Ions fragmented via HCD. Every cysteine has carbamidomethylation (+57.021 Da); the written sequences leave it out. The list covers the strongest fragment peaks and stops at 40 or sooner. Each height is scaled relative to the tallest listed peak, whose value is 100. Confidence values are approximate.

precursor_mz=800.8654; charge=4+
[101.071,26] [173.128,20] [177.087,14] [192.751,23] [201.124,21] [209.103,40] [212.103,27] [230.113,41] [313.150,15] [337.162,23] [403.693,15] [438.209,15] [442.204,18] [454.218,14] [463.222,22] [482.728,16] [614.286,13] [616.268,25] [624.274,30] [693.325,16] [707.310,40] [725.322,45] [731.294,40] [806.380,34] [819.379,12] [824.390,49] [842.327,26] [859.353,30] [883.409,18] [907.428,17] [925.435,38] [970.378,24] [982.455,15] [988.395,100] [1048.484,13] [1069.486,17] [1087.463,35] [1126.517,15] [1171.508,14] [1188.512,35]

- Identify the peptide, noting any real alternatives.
  1. AHQTGETVTGSGTQTQAGATQTVEQDSSHQTG, very high, 99%

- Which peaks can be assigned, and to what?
  177.087 [y2], 442.204 [y4], 616.268 [y6], 731.294 [y7], 859.353 [y8], 988.395 [y9], 1087.463 [y10], 1188.512 [y11], 209.103 [b2], 337.162 [b3], 438.209 [b4], 624.274 [b6], 725.322 [b7], 824.390 [b8], 925.435 [b9], 463.222 [b9²⁺], 982.455 [b10], 1069.486 [b11], 1126.517 [b12], 614.286 [b13²⁺], 842.327 [y8-NH3], 970.378 [y9-H2O], 707.310 [b7-H2O], 806.380 [b8-H2O], 403.693 [b8-H2O²⁺], 907.428 [b9-H2O], 454.218 [b9-H2O²⁺], 482.728 [b10-H2O²⁺], 819.379 [b17-H2O²⁺], 883.409 [b19-H2O²⁺], 1048.484 [b22-H2O²⁺], 173.128 [internal TV-CO], 201.124 [internal TV], 212.103 [internal QT-H2O], 230.113 [internal QT], 101.071 [imm. Q]

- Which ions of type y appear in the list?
  y2, y4, y6, y7, y8, y9, y10 and y11.

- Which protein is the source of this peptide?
  Cornulin (CRNN, Q9UBG3), residues 220 to 251.

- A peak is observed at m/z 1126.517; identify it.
  The peak at m/z 1126.517 is b12: the first 12 residues (AHQTGETVTGSG), charge 1+.